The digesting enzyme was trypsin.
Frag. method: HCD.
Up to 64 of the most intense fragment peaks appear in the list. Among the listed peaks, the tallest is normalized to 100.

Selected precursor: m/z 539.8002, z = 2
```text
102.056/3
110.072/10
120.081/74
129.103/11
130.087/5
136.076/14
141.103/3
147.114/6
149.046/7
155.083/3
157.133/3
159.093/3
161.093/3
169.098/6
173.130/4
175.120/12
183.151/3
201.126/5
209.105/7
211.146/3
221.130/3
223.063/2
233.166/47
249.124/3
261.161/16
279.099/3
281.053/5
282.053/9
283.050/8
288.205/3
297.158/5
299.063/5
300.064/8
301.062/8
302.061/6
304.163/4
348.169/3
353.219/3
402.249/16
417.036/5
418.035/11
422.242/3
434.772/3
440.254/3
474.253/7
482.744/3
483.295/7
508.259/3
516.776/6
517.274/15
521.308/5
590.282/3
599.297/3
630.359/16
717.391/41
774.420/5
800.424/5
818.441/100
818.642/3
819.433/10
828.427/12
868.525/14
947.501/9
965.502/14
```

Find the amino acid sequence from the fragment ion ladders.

Neutral precursor mass: 1077.586 Da, from m/z 539.8002 at charge 2+.

From a start of water plus a proton (19.018), the y ions read from the C-terminal end:
y1 175.120: +156.102 = R
y2 288.205: +113.085 = L/I
y3 402.249: +114.044 = N
y4 517.274: +115.025 = D
y5 630.359: +113.085 = L/I
y6 717.391: +87.032 = S
y7 818.441: +101.050 = T
y8 965.502: +147.061 = F
Between the last y ion and the whole peptide (MH+): 113.09 = L/I

Peptide: LFTSLDNIR | calculated mass: 1077.582 Da. Caveat: nothing in these steps tells L from I.

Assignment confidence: 99%
Fragment matches:
y7 818.441
imm. F 120.081
a2 233.166
y6 717.391
y5 630.359
y3 402.249
b2 261.161
y4 517.274
y8 965.502
y1 175.120
y8-H2O 947.501
y8-H2O++ 474.253
y7-H2O 800.424
int. SL 201.126
int. SL-CO 173.130
int. FT 249.124
y2 288.205
int. FT-CO 221.130